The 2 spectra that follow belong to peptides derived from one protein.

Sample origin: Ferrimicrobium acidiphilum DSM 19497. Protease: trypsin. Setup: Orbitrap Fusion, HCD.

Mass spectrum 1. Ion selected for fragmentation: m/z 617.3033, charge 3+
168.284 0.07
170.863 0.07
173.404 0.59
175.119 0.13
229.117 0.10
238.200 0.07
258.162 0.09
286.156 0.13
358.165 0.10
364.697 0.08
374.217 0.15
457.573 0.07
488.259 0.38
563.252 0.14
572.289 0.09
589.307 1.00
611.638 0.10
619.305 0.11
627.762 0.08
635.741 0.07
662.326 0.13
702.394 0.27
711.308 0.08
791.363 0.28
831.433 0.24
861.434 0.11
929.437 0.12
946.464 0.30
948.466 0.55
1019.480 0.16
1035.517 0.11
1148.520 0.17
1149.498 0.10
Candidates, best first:
1. LSSM[+15.9949]QVEIDELTNAQR [very strong]
Fragment ions: y5 589.307, y4 488.259, y8 946.464, b7 791.363, y6 702.394, y7 831.433, b10 1148.520, b9 1019.480, y3 374.217, b5 563.252, b6 662.326, y1 175.119, y2-NH3 286.156, y8-NH3 929.437, internal EID 358.165, internal VE 229.117, p-NH3^3+ 611.638, y5-NH3 572.289

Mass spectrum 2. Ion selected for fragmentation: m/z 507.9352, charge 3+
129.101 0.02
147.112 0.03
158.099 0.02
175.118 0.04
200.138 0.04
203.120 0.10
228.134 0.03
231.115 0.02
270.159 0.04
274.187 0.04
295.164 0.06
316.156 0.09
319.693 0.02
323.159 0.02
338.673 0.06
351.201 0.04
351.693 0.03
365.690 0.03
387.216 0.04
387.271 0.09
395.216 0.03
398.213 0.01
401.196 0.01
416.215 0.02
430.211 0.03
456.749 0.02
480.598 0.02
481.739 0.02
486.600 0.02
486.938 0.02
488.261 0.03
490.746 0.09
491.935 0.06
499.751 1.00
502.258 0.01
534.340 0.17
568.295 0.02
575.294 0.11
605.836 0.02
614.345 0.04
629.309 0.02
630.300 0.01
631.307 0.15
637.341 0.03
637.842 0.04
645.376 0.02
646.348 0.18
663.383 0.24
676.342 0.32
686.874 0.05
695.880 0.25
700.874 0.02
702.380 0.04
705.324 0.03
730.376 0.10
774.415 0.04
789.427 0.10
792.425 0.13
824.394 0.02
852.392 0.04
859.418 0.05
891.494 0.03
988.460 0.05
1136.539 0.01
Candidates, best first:
1. MVRPM[+15.9949]VEEFLVR [very strong]
Fragment ions: y11^2+ 695.880, y5 663.383, y10^2+ 646.348, y4 534.340, b5 631.307, y6 792.425, b6 730.376, a2 203.120, b5^2+ 316.156, y3 387.271, y11-H2O^2+ 686.874, b8 988.460, b7 859.418, a6 702.380, y6-H2O 774.415, y1 175.118, y2 274.187, y10-H2O^2+ isotope 637.842, b3 387.216, y10-CH4SO^2+ 614.345, y7 891.494, y10-H2O^2+ 637.341, b7^2+ 430.211, b6^2+ 365.690, b2 231.115, y9^2+ 568.295, y5-H2O 645.376, p-CH4SO^3+ isotope 486.938, p-CH4SO^3+ 486.600, internal RPM[+15.9949] 401.196, p-NH3^3+ 502.258
Probable co-eluting peptide: NLLTSHGFK/2 at m/z 508.78, with y1 147.112, b2 228.134, y3 351.201, y4 488.261, y5 575.294, y6 676.342, y7 789.427

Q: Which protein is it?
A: Adenosylhomocysteinase (ahcY, A0A0D8FXT6).

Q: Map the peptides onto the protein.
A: MVRPMVEEFLVR (316-327), LSSMQVEIDELTNAQR (399-414).

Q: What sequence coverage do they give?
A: Covered: 28 of 425 residues = 7%.